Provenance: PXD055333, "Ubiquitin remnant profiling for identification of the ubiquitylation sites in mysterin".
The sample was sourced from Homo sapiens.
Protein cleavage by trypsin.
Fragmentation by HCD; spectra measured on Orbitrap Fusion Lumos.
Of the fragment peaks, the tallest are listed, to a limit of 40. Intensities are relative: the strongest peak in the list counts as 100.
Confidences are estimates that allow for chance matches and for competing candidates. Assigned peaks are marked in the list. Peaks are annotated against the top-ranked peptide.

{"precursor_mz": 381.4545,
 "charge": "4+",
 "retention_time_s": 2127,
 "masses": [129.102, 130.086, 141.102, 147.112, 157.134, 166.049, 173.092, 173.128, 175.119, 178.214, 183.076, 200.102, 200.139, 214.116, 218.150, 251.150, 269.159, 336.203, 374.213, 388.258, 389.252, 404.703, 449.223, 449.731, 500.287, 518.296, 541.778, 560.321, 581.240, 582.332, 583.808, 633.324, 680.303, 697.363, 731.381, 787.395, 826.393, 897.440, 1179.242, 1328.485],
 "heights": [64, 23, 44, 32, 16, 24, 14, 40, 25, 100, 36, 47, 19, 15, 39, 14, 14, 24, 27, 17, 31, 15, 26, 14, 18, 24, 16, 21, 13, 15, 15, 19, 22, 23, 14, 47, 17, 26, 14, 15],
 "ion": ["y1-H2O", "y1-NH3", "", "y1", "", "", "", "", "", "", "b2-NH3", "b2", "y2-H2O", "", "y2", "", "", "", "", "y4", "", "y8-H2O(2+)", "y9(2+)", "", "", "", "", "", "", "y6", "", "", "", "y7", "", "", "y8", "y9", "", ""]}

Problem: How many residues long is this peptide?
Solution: It has 14 residues.

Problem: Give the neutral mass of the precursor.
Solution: Neutral mass = 4 × (m/z − 1.00728) = 1521.789 Da.

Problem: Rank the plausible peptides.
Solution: AQLAK(+114.04)AEDGHAVAK, probability 0.99

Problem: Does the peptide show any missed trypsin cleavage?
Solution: No site was missed.

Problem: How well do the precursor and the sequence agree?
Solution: Calculated m/z: 381.4548; error: -0.7 ppm.

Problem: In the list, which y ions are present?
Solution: y1, y2, y4, y6, y7, y8 and y9.